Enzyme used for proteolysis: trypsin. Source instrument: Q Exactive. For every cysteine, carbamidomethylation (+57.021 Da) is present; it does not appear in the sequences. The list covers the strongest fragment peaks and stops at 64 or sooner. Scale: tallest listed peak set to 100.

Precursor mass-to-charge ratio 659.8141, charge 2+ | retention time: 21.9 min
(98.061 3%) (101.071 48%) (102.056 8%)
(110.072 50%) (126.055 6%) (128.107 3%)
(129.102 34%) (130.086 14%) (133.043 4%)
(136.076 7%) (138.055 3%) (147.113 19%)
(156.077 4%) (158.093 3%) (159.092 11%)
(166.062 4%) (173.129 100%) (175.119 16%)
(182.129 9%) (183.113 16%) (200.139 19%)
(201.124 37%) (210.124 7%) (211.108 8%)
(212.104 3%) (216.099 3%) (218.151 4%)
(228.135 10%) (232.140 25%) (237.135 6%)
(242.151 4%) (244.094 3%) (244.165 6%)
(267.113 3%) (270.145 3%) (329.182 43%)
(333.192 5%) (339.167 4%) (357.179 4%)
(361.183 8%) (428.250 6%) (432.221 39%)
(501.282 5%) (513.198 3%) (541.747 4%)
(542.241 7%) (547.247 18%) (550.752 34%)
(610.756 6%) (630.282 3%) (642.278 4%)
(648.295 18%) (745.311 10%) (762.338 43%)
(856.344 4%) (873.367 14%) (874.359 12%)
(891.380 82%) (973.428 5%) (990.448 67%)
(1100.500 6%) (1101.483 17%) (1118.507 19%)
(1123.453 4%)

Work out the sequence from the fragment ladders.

The precursor appears at m/z 659.8141 with charge 2+; its neutral mass is 1317.614 Da.

y series, read from the C-terminus, beginning at water plus a proton (19.018):
y1 175.119: +156.101 = R
y2 232.140: +57.021 = G
y3 361.183: +129.043 = E
y4 432.221: +71.038 = A
y5 547.247: +115.026 = D
y6 648.295: +101.048 = T
y7 762.338: +114.043 = N
y8 891.380: +129.042 = E
y9 990.448: +99.068 = V
y10 1118.507: +128.059 = Q
Final y -> MH+: 200.11 = a gap that could be L/I + S, or T + V

b ladder as read from the N-terminus, with a proton (1.007) as the base:
b2 201.124: +200.117 = a gap that could be L/I + S, or T + V
b3 329.182: +128.058 = Q
b4 428.250: +99.068 = V

Together the steps give <200.117>QVENTDAEGR, with each open stretch written as its mass.

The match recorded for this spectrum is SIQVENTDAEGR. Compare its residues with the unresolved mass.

- SI: calculated 200.116, observed 200.117
The peptide's calculated mass is 1317.616 Da.

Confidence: firm
What each peak is: imm Q = 101.071; imm E = 102.056; y(1)-NH3 = 158.093; a(2) = 173.129; y(1) = 175.119; b(2)-H2O = 183.113; int(QV-CO) = 200.139; b(2) = 201.124; int(NT) = 216.099; int(QV) = 228.135; y(2) = 232.140; int(IQ) = 242.151; int(EN) = 244.094; b(3) = 329.182; int(QVE-H2O) = 339.167; int(QVE) = 357.179; y(3) = 361.183; b(4) = 428.250; y(4) = 432.221; y(5) = 547.247; y(10)-H2O++ = 550.752; y(6)-H2O = 630.282; y(6) = 648.295; y(7)-NH3 = 745.311; y(7) = 762.338; y(8)-H2O = 873.367; y(8)-NH3 = 874.359; y(8) = 891.380; y(9)-NH3 = 973.428; y(9) = 990.448; y(10)-H2O = 1100.500; y(10)-NH3 = 1101.483; y(10) = 1118.507